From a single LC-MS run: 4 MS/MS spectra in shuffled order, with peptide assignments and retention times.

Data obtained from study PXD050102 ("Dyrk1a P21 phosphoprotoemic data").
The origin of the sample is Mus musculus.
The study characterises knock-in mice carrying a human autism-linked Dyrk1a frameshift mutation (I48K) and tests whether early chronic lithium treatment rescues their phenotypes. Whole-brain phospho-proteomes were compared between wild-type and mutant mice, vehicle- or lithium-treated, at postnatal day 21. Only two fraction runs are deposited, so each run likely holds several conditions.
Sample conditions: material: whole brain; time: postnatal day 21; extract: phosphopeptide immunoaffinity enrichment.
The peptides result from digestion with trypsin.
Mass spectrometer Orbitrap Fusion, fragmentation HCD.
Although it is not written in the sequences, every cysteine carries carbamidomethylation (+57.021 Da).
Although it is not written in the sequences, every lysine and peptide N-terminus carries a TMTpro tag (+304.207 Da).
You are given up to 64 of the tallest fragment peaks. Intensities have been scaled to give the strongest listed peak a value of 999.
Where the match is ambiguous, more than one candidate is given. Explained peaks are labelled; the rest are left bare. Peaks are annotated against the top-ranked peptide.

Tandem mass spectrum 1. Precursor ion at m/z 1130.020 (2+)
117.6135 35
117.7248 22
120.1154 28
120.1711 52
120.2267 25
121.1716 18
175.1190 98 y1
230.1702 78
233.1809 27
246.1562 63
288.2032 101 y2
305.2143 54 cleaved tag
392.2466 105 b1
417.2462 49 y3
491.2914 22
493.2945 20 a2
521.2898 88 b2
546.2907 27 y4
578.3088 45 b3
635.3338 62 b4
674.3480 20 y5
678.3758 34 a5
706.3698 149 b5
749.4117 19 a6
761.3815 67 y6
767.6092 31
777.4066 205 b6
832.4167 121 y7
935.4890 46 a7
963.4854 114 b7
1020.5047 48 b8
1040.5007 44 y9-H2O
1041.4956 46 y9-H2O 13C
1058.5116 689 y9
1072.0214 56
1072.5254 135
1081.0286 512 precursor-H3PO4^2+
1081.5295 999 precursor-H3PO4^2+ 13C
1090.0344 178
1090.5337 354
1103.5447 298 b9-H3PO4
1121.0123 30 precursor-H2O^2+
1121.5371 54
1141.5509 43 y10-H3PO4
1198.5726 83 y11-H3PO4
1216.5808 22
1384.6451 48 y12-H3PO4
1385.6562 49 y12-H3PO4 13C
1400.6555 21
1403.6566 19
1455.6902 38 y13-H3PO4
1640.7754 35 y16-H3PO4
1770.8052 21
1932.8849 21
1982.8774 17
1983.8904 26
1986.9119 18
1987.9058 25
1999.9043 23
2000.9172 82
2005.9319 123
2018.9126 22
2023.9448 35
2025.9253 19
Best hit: SEGGAAWGT[Phospho]PEASQEELR
Confidence: very high
tR = 74.8 min

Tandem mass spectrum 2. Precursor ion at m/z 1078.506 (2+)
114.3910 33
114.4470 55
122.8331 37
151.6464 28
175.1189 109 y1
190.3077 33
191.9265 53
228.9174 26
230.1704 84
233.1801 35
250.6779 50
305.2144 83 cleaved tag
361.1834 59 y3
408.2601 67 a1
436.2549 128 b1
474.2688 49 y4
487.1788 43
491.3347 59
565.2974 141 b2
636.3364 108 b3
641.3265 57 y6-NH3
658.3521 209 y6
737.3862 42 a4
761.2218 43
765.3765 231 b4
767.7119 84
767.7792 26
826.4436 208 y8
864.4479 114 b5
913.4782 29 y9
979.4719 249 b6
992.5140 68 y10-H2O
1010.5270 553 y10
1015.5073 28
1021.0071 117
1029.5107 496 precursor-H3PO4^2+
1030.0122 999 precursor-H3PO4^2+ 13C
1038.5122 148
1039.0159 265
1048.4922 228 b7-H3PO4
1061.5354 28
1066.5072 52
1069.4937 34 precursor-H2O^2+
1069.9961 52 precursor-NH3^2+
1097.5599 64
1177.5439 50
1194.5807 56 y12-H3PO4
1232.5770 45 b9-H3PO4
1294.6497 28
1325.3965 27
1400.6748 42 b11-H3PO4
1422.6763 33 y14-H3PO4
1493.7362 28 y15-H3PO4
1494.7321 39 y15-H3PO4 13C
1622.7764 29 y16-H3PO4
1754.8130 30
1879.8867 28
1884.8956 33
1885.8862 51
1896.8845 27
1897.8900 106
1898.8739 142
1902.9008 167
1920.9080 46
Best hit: MEAEVDS[Phospho]PSPAPSLGER
Confidence: high
Alternative assignments: MEAEVDSPS[Phospho]PAPSLGER (very low)
tR = 80.7 min

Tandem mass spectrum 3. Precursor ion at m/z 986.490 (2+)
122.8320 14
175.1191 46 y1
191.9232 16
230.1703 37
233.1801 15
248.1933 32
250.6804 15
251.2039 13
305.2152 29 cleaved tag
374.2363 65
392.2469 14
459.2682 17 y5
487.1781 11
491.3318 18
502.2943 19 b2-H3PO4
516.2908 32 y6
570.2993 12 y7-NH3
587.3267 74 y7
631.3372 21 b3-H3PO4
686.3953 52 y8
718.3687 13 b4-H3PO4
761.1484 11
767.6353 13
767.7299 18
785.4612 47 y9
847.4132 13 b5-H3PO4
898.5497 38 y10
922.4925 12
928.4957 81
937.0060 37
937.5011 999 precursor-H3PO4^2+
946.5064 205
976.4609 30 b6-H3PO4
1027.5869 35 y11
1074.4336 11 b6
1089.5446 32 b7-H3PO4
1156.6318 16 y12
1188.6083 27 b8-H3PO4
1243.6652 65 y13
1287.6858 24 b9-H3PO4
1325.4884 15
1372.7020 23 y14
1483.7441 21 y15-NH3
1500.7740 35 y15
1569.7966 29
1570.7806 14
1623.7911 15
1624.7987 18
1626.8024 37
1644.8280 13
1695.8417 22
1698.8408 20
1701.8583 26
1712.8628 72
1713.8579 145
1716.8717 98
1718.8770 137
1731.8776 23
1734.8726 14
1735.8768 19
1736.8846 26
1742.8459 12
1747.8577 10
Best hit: S[Phospho]QESEELVVAGGGGLR
Confidence: very high
tR = 88.8 min

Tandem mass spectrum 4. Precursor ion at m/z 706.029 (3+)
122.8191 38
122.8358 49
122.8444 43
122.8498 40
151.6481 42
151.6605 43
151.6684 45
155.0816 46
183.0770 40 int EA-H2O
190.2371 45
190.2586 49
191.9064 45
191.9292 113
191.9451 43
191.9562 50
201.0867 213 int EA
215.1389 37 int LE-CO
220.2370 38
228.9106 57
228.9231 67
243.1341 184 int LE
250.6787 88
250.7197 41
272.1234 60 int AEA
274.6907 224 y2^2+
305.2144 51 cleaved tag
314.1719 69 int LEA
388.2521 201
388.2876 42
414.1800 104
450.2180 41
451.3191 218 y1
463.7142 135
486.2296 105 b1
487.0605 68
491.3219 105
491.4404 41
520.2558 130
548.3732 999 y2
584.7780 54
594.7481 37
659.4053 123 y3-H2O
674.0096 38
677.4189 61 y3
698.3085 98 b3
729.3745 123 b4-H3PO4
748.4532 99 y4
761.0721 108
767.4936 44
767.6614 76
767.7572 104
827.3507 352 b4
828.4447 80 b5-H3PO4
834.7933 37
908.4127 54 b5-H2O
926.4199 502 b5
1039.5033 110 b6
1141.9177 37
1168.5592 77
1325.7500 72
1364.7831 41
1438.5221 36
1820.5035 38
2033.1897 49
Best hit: T[Phospho]PDEVLEAEAEPK
Confidence: very high
tR = 98.0 min